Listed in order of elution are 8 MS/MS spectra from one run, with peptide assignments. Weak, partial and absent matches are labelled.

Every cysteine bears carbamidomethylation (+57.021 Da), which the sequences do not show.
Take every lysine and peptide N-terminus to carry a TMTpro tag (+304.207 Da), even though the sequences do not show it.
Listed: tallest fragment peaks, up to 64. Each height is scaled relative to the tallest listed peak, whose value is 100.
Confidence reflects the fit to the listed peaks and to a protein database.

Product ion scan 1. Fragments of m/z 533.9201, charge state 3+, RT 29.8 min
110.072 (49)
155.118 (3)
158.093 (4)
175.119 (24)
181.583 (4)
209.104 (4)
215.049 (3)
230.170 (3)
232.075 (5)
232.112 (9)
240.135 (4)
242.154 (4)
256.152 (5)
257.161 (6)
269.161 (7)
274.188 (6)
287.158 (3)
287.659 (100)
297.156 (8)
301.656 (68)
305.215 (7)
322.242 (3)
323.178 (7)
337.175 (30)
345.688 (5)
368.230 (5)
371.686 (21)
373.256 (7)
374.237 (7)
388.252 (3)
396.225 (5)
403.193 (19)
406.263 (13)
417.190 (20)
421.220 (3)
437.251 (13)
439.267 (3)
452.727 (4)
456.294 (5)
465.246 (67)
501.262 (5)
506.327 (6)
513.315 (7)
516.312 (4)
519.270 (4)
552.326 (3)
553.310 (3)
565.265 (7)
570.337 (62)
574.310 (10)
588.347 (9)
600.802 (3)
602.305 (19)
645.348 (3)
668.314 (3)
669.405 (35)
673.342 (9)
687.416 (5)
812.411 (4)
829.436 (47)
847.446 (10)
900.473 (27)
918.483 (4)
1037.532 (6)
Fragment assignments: 175.119 [y1] | 274.188 [y2] | 373.256 [y3] | 668.314 [y6] | 465.246 [b1] | 602.305 [b2] | 301.656 [b2++] | 673.342 [b3] | 337.175 [b3++] | 417.190 [b4++] | 158.093 [y1-NH3] | 257.161 [y2-NH3] | 456.294 [y4-H3PO4] | 513.315 [y5-H3PO4] | 570.337 [y6-H3PO4] | 669.405 [y7-H3PO4] | 829.436 [y8-H3PO4] | 900.473 [y9-H3PO4] | 1037.532 [y10-H3PO4] | 519.270 [y10-H3PO4++] | 565.265 [b8-H3PO4++] | 437.251 [a1] | 574.310 [a2] | 645.348 [a3] | 501.262 [prec-H3PO4+++] | 209.104 [internal HA] | 232.075 [internal AC] | 110.072 [Imm-H] | 305.215 [whole tag]
Best hit: CHACVGGT(ph)VVR
Match confidence: near certain, 99%
Calculated monoisotopic mass: 1598.7383 Da
Intensity explained: 65%
Species: Plasmodium falciparum
Residues the ladder does not order: G6-T8

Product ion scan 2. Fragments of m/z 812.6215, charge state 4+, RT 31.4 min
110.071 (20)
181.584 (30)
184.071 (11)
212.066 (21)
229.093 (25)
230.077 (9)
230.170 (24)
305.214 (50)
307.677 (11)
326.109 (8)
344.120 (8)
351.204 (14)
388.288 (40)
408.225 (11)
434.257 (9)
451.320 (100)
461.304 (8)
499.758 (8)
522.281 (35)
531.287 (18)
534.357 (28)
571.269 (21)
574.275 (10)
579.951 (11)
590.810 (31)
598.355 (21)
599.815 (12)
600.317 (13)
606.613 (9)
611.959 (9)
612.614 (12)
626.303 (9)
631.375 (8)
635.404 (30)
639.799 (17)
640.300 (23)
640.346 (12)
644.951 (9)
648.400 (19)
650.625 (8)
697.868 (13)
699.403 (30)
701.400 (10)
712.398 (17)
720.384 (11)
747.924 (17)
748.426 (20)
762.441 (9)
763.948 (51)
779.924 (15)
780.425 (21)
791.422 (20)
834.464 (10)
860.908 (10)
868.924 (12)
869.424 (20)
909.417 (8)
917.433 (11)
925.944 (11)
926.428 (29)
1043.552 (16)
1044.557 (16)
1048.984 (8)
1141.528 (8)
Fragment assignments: 451.320 [y1] | 598.355 [y2] | 712.398 [y3] | 1141.528 [b7] | 571.269 [b7++] | 639.799 [b8++] | 534.357 [y2-CH4SO] | 648.400 [y3-CH4SO] | 762.441 [y4-CH4SO] | 701.400 [b4-H3PO4] | 351.204 [b4-H3PO4++] | 408.225 [b5-H3PO4++] | 1043.552 [b7-H3PO4] | 522.281 [b7-H3PO4++] | 590.810 [b8-H3PO4++] | 640.346 [b9-H3PO4++] | 868.924 [b13-H3PO4++] | 925.944 [b14-H3PO4++] | 344.120 [internal NND] | 110.071 [Imm-H] | 305.214 [whole tag] | 640.300 [b8++ iso1] | 869.424 [b13-H3PO4++ iso1] | 1044.557 [b7-H3PO4 iso1]
Best hit: GRNS(ph)NLDHVNNNDNMNNNNNM(ox)K
Match confidence: very likely, 90%
Calculated monoisotopic mass: 3246.4541 Da
Intensity explained: 45%
Species: Plasmodium falciparum
Residues the ladder does not order: G1-D7, V9-N19

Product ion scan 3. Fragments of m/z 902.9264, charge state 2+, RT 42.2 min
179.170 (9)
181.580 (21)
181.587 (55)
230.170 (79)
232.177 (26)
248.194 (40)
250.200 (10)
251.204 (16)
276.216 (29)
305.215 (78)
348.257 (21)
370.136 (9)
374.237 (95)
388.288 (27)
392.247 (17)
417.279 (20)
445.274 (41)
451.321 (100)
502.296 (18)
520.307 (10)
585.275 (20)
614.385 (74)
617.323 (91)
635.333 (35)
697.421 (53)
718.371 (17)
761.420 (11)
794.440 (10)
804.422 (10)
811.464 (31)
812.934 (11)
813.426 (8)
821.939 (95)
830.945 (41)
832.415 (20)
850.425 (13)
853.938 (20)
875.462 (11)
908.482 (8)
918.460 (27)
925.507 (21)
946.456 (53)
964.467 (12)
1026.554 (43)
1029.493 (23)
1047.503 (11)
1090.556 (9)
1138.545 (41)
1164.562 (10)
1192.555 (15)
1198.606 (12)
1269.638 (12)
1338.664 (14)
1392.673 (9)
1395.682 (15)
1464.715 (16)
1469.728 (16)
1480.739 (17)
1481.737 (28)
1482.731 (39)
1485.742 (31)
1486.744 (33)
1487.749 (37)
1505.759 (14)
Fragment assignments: 451.321 [y1] | 614.385 [y2] | 761.420 [y3] | 875.462 [y4] | 1090.556 [y6] | 697.421 [y3-CH4SO] | 811.464 [y4-CH4SO] | 925.507 [y5-CH4SO] | 1026.554 [y6-CH4SO] | 1198.606 [y8-CH4SO] | 1269.638 [y9-CH4SO] | 445.274 [b2-H3PO4] | 502.296 [b3-H3PO4] | 617.323 [b4-H3PO4] | 718.371 [b5-H3PO4] | 832.415 [b6-H3PO4] | 946.456 [b7-H3PO4] | 853.938 [prec-H3PO4++] | 305.215 [whole tag]
Best hit: S(ph)AGDTNNM(ox)YK
Match confidence: likely, 75%
Alternative assignments: SAGDT(ph)NNM(ox)YK (long shot, 25%)
Species: Plasmodium falciparum

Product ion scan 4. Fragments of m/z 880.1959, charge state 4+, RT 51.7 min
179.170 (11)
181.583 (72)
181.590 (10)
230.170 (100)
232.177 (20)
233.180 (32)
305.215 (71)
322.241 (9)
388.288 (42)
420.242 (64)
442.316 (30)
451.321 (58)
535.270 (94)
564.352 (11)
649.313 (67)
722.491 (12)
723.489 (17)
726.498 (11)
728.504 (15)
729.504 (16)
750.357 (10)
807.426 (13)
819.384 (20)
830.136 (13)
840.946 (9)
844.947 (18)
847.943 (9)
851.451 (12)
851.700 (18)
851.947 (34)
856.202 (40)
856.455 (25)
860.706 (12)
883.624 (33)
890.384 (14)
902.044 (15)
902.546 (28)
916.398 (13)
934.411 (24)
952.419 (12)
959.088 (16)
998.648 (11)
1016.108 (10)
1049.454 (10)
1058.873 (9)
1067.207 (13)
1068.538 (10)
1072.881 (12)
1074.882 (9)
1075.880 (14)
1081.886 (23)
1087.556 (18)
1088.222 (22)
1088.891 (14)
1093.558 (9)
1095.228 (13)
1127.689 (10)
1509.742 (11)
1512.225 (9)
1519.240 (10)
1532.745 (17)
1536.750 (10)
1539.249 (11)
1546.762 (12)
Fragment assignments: 451.321 [y1] | 883.624 [y2] | 442.316 [y2++] | 998.648 [y3] | 1127.689 [y4] | 564.352 [y4++] | 902.044 [y7++] | 420.242 [b1] | 535.270 [b2] | 649.313 [b3] | 750.357 [b4] | 819.384 [b5-H3PO4] | 934.411 [b6-H3PO4] | 305.215 [whole tag] | 902.546 [y7++ iso1]
Best hit: DDNTS(ph)DNNNNNINKEEDKK
Match confidence: very likely, 95%
Calculated monoisotopic mass: 3516.7476 Da
Intensity explained: 38%
Species: Plasmodium falciparum
Residues the ladder does not order: S5-I12, N13-E15

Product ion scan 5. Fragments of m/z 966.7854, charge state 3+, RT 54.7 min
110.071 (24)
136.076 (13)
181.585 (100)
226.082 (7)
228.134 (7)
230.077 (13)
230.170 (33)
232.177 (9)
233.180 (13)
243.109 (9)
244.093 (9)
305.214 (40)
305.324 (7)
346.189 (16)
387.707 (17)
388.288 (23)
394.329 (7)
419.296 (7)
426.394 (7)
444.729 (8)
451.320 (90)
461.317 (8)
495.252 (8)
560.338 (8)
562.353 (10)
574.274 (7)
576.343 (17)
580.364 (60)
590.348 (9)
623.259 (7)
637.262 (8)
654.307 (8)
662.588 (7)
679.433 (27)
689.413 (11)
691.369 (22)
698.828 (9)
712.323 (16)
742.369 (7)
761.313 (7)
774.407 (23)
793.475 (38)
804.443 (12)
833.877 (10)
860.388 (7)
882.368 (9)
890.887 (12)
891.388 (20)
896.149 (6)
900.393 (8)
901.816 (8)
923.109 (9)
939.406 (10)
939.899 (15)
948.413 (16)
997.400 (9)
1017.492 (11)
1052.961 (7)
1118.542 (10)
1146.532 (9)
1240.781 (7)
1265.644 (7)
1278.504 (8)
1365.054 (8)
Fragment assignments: 451.320 [y1] | 580.364 [y2] | 679.433 [y3] | 793.475 [y4] | 461.317 [b1] | 576.343 [b2] | 691.369 [b3] | 346.189 [b3++] | 761.313 [b9++] | 882.368 [b11++] | 562.353 [y2-H2O] | 774.407 [b4-H3PO4] | 387.707 [b4-H3PO4++] | 444.729 [b5-H3PO4++] | 1017.492 [b6-H3PO4] | 1146.532 [b7-H3PO4] | 712.323 [b9-H3PO4++] | 890.887 [b12-H3PO4++] | 226.082 [internal NE-H2O] | 228.134 [internal NI] | 230.077 [internal ND] | 243.109 [internal NQ] | 244.093 [internal NE] | 136.076 [Imm-Y] | 305.214 [whole tag] | 891.388 [b12-H3PO4++ iso1]
Best hit: RDDT(ph)NEEYNQNDNINVEK
Match confidence: near certain, 99%
Calculated monoisotopic mass: 2897.3326 Da
Intensity explained: 52%
Species: Plasmodium falciparum
Residues the ladder does not order: T4-N9, Q10-N11, D12-I14

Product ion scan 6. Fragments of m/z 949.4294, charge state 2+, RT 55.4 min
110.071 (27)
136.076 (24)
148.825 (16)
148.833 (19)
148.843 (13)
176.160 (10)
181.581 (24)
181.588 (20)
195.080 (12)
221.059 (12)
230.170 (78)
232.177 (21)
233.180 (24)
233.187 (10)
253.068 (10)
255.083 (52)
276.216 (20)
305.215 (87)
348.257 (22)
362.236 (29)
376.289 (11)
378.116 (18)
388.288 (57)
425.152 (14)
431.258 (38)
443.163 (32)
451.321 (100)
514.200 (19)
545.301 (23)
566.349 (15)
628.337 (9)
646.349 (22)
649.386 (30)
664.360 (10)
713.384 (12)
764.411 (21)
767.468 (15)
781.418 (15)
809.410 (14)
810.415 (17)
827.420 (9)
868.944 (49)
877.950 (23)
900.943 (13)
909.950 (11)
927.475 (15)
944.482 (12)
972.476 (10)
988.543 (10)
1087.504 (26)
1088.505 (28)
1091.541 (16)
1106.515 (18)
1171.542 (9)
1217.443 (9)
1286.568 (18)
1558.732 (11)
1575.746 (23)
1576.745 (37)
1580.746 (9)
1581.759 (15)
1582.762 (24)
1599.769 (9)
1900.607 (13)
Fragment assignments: 451.321 [y1] | 566.349 [y2] | 713.384 [y3] | 362.236 [b1] | 649.386 [y3-CH4SO] | 764.411 [y4-CH4SO] | 810.415 [y4-H2O] | 927.475 [y5-CH4SO] | 431.258 [b2-H3PO4] | 545.301 [b3-H3PO4] | 646.349 [b4-H3PO4] | 809.410 [b5-H3PO4] | 972.476 [b6-H3PO4] | 1087.504 [b7-H3PO4] | 136.076 [Imm-Y] | 305.215 [whole tag] | 1088.505 [b7-H3PO4 iso1]
Best hit: GS(ph)NTYYDM(ox)DK
Match confidence: very likely, 95%
Calculated monoisotopic mass: 1896.8462 Da
Intensity explained: 35%
Species: Plasmodium falciparum
Residues the ladder does not order: S2-D7

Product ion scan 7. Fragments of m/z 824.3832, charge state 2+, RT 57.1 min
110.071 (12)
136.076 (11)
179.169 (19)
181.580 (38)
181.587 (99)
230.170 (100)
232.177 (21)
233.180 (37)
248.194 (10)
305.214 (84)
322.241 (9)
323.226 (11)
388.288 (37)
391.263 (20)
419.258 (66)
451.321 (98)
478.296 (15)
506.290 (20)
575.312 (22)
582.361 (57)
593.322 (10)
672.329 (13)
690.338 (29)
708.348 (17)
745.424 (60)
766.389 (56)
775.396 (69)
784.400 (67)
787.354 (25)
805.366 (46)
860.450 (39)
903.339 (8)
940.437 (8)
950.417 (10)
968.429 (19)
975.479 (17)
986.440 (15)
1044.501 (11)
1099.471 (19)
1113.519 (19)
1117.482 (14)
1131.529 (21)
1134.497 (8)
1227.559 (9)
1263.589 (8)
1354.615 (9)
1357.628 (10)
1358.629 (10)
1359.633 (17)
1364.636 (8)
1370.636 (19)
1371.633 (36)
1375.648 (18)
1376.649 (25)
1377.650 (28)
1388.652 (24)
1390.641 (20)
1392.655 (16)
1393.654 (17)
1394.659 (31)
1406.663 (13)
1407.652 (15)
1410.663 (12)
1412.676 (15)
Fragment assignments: 451.321 [y1] | 582.361 [y2] | 745.424 [y3] | 860.450 [y4] | 975.479 [y5] | 419.258 [b1] | 506.290 [b2] | 903.339 [b5] | 1044.501 [y6-H3PO4] | 1131.529 [y7-H3PO4] | 575.312 [b3-H3PO4] | 690.338 [b4-H3PO4] | 805.366 [b5-H3PO4] | 968.429 [b6-H3PO4] | 1099.471 [b7-H3PO4] | 391.263 [a1] | 478.296 [a2] | 775.396 [prec-H3PO4++] | 136.076 [Imm-Y] | 305.214 [whole tag]
Best hit: NSS(ph)DDYMK
Match confidence: near certain, 99%
Calculated monoisotopic mass: 1646.7508 Da
Intensity explained: 42%
Species: Plasmodium falciparum
Residues the ladder does not order: none

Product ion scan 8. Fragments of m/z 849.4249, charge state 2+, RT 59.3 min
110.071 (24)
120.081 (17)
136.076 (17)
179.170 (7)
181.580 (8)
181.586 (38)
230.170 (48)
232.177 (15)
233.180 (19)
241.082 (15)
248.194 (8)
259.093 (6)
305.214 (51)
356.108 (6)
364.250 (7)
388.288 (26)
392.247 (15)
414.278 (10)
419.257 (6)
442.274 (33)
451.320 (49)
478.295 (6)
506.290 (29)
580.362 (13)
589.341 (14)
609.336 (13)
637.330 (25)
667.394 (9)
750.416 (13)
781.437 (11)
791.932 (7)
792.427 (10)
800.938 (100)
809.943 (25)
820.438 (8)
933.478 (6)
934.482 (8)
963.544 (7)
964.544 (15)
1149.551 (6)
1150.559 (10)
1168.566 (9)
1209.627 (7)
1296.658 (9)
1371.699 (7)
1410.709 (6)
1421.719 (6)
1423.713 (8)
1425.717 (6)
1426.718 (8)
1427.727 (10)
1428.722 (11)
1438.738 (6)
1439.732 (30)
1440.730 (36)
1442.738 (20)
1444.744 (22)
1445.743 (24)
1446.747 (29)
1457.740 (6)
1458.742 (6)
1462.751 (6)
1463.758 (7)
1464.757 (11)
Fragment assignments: 451.320 [y1] | 580.362 [y2] | 667.394 [y3] | 781.437 [y4] | 392.247 [b1] | 506.290 [b2] | 637.330 [b3] | 750.416 [b4] | 963.544 [y6-H3PO4] | 933.478 [b6-H3PO4] | 1149.551 [b8-H3PO4] | 364.250 [a1] | 478.295 [a2] | 609.336 [a3] | 305.214 [whole tag]
Best hit: SNMLS(ph)NSEK
Match confidence: near certain, 99%
Calculated monoisotopic mass: 1696.8352 Da
Intensity explained: 25%
Species: Plasmodium falciparum
Residues the ladder does not order: none

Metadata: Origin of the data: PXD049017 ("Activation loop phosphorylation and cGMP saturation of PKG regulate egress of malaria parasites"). Derived from Plasmodium falciparum 3D7. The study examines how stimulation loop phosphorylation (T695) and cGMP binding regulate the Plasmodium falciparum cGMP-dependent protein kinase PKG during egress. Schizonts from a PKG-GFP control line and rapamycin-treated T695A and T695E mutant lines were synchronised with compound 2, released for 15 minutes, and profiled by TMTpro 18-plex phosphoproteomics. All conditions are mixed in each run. Conditions of this sample: strain: 3D7; material: schizonts; treatment: compound 2 for 2 h then washout for 15 min; extract: phosphopeptides (SMOAC TiO2 and Fe-NTA), high pH reversed-phase fraction; tmt mix: PKG-GFP control, pkg T695A and pkg T695E lines (rapamycin treated), 3 biological x 2 technical replicates; fraction: 4. Peptides were generated by digestion with trypsin. Instrument: Orbitrap Eclipse, HCD.